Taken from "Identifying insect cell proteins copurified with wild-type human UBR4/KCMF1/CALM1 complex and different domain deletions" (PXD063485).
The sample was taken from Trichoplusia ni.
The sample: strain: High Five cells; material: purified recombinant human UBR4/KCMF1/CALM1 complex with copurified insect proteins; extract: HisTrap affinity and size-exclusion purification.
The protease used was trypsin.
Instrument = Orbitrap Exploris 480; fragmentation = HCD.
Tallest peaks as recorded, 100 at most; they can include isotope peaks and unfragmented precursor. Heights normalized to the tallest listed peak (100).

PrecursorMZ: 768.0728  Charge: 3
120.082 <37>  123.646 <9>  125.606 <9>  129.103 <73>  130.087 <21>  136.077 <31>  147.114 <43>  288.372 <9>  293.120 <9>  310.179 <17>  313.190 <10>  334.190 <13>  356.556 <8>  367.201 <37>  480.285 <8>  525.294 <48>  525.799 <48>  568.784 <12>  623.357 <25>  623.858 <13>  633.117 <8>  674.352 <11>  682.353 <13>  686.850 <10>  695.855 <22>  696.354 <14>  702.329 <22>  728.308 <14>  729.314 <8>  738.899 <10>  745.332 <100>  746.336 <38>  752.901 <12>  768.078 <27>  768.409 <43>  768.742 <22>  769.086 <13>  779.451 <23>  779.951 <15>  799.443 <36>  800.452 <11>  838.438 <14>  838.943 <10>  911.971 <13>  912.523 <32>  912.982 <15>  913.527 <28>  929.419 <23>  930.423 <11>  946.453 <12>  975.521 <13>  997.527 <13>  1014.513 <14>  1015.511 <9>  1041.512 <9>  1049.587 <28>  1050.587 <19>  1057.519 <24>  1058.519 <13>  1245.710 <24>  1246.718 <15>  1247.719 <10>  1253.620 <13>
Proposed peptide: [Carbamyl]-AFPRDDPSKPVHLTAFIGYK
Confidence in the match: 0.75
Close rivals: -
Matched peaks: 745.332 = b6, 129.103 = y1-H2O, 525.294 = y9(2+), 525.799 = y9(2+) iso1, 147.114 = y1, 768.409 = p(3+) iso1, 746.336 = b6 iso1, 120.082 = immonium F, 367.201 = y3, 799.443 = y7, 912.523 = y8, 136.077 = immonium Y, 913.527 = y8 iso1, 1049.587 = y9, 768.078 = p(3+), 623.357 = y11(2+), 1245.710 = y11, 1057.519 = b9, 929.419 = b8, 779.451 = y14(2+), 695.855 = b12(2+), 768.742 = p(3+) iso2, 130.087 = y1-NH3, 1050.587 = y9 iso1, 310.179 = y2, 779.951 = y14(2+) iso1, 1246.718 = y11 iso1, 838.438 = b15(2+), 728.308 = b6-NH3, 696.354 = b12(2+) iso1, 334.190 = PVH internal, 623.858 = y11(2+) iso1, 1058.519 = b9 iso1, 911.971 = b16(2+), 568.784 = b10-H2O(2+), 800.452 = y7 iso1, 930.423 = b8 iso1, 313.190 = PSK internal, 838.943 = b15(2+) iso1, 1247.719 = y11 iso2, 686.850 = b12-H2O(2+), 480.285 = y4, 729.314 = b6-NH3 iso1